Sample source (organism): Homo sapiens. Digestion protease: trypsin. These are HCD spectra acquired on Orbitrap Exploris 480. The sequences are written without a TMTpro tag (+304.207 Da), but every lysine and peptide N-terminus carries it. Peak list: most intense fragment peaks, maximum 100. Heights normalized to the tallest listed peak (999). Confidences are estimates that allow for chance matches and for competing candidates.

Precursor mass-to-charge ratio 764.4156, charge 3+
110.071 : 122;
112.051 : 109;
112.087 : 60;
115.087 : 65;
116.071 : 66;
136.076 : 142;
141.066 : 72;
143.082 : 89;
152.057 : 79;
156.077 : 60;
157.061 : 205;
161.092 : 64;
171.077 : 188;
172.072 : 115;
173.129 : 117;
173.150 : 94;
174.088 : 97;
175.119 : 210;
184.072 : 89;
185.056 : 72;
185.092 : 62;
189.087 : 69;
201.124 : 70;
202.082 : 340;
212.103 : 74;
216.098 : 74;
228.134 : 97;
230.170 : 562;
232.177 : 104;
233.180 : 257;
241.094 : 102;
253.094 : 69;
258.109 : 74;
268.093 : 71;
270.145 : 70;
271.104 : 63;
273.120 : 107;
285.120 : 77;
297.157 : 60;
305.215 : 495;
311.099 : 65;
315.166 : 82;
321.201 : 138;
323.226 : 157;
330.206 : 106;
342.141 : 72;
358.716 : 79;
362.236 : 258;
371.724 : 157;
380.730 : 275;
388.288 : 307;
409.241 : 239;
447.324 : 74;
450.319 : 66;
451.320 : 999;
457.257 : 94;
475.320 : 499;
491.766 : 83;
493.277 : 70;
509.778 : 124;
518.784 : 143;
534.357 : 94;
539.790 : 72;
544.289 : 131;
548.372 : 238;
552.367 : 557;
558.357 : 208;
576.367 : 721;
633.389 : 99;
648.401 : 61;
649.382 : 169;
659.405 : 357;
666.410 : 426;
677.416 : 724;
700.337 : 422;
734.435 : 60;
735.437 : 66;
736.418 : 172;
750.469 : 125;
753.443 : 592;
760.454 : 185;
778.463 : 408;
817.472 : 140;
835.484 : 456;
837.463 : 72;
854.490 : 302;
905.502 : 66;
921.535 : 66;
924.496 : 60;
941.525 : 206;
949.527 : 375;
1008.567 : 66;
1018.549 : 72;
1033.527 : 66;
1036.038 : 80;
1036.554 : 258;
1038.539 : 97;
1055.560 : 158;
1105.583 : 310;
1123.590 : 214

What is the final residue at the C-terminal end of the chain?
K, that is, lysine.

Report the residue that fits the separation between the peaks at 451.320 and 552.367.
It works out to 101.047, which fits threonine (T) (residue mass 101.048).

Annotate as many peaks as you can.
451.320 is y1, 552.367 is y2, 666.410 is y3, 753.443 is y4, 854.490 is y5, 941.525 is y6, 1055.560 is y7, 362.236 is b1, 475.320 is b2, 576.367 is b3, 677.416 is b4, 778.463 is b5, 835.484 is b6, 949.527 is b7, 1036.554 is b8, 1123.590 is b9, 534.357 is y2-H2O, 648.401 is y3-H2O, 649.382 is y3-NH3, 735.437 is y4-H2O, 736.418 is y4-NH3, 837.463 is y5-NH3, 924.496 is y6-NH3, 1038.539 is y7-NH3, 558.357 is b3-H2O, 659.405 is b4-H2O, 760.454 is b5-H2O, 817.472 is b6-H2O, 1018.549 is b8-H2O, 1105.583 is b9-H2O, 447.324 is a2, 548.372 is a3, 750.469 is a5, 921.535 is a7, 1008.567 is a8, 161.092 is int. ST-CO, 171.077 is int. ST-H2O, 172.072 is int. GN, 173.129 is int. SL-CO, 174.088 is int. NS-CO, 184.072 is int. NS-H2O, 189.087 is int. ST, 201.124 is int. SL, 202.082 is int. NS, 216.098 is int. NT, 228.134 is int. LN, 273.120 is int. TGN, 297.157 is int. SLN-H2O, 315.166 is int. SLN, 305.215 is cleaved tag

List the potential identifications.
{"GLTTTGNSSLNSTSNTK": 0.99}